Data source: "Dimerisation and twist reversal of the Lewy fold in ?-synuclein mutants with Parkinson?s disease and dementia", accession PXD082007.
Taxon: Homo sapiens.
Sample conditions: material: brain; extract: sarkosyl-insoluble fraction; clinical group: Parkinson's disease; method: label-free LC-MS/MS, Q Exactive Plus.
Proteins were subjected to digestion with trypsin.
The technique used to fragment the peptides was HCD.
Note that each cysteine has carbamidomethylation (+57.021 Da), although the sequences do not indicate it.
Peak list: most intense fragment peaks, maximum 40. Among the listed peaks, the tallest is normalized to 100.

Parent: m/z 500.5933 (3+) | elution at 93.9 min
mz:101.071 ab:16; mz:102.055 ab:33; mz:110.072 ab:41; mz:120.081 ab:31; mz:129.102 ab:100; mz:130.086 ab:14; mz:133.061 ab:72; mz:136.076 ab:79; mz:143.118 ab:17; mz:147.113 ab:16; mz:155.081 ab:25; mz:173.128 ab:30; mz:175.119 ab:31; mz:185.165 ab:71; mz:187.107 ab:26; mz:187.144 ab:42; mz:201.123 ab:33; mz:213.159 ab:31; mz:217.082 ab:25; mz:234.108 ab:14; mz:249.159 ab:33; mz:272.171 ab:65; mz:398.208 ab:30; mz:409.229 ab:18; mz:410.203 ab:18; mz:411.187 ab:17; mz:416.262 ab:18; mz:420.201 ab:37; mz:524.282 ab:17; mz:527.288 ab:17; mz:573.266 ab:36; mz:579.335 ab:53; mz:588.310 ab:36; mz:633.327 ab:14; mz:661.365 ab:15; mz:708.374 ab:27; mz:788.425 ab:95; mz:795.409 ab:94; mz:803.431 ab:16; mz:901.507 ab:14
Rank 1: QADLYISEGLHPR at M+1
Match probability: 0.90
PTMs: none
Bonds covered: 6 of 12
Observed mass: 1498.758 Da (M+1 peak)
Order not fixed by the main ion series: Q1-I6, G9-L10
Labelled peaks:
mz,ion
175.119,y1
272.171,y2
409.229,y3
579.335,y5
708.374,y6
795.409,y7
398.208,y7 2+
410.203,b4-H2O
411.187,b4-NH3
573.266,b5-H2O
101.071,a1
102.055,E immonium
110.072,H immonium
136.076,Y immonium
Further peaks fit a co-eluting peptide: VLSIGDGIAR (2+), giving b2 213.159, y4 416.262, y6 588.310, y8 788.425, y9 901.507